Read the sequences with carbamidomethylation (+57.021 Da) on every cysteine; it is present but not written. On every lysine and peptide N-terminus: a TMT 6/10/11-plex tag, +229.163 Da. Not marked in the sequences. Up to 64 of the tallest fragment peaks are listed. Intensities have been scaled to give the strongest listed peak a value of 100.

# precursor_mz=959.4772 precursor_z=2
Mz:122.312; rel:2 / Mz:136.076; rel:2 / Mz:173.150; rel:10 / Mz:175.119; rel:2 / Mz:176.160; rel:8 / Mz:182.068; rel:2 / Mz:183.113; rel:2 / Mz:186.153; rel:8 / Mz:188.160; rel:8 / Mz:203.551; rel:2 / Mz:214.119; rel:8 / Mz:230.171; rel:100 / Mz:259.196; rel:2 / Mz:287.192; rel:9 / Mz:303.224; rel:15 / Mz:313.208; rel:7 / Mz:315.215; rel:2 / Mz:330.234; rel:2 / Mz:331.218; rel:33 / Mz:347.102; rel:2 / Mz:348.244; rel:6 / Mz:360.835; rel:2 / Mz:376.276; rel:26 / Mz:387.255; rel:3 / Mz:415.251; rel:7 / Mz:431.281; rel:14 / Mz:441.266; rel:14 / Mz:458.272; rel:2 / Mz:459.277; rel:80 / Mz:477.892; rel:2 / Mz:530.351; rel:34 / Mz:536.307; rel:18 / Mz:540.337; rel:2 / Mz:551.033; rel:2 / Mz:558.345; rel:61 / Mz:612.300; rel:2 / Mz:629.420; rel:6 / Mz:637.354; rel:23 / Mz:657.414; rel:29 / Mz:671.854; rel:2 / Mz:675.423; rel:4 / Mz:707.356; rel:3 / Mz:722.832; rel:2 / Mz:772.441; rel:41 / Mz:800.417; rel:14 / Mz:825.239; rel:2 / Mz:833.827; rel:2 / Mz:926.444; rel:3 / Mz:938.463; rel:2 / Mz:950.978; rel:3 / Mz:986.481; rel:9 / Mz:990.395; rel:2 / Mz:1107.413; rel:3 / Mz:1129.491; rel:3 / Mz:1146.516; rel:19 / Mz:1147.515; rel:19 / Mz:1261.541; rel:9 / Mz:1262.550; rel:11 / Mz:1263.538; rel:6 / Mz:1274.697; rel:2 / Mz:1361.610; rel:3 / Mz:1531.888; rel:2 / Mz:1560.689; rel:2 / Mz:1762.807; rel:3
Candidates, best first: {"TQVVDCGEYTCK": "99%"}
Modified residues: only the fixed ones
Formula: C75[13C]8H134N18[15N]2O27S2
Calculated mass: 1916.9378 Da
Bonds covered: 10 of 11
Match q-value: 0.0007
Source protein: Titin (Ttn, A2ASS6)
Residues: 4406-4417
Organism: Mus musculus
Matched peaks: [(136.076, "imm(Y)"), (230.171, "tag ion"), (303.224, "a1+"), (331.218, "b1+"), (347.102, "int CGE"), (376.276, "y1+"), (431.281, "a2+"), (441.266, "b2-H2O+"), (459.277, "b2+"), (530.351, "a3+"), (536.307, "y2+"), (540.337, "b3-H2O+"), (558.345, "b3+"), (629.420, "a4+"), (637.354, "y3+"), (657.414, "b4+"), (772.441, "b5+"), (800.417, "y4+"), (986.481, "y6+"), (1129.491, "y7-NH3+"), (1146.516, "y7+"), (1147.515, "y7+ iso1"), (1261.541, "y8+"), (1262.550, "y8+ iso1")]

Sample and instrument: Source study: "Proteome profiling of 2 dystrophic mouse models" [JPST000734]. Species sampled: Mus musculus. Proteome profiling of tibialis anterior muscle from wild-type C57BL/6 mice and two dystrophin-deficient Duchenne muscular dystrophy models (mdx and mdx52) at three ages, with three mice per group. Each age was analysed as one TMT10 set containing all three genotypes, then fractionated by peptide isoelectric focusing. Cleavage enzyme: trypsin. Which instrument and fragmentation? Q Exactive and HCD.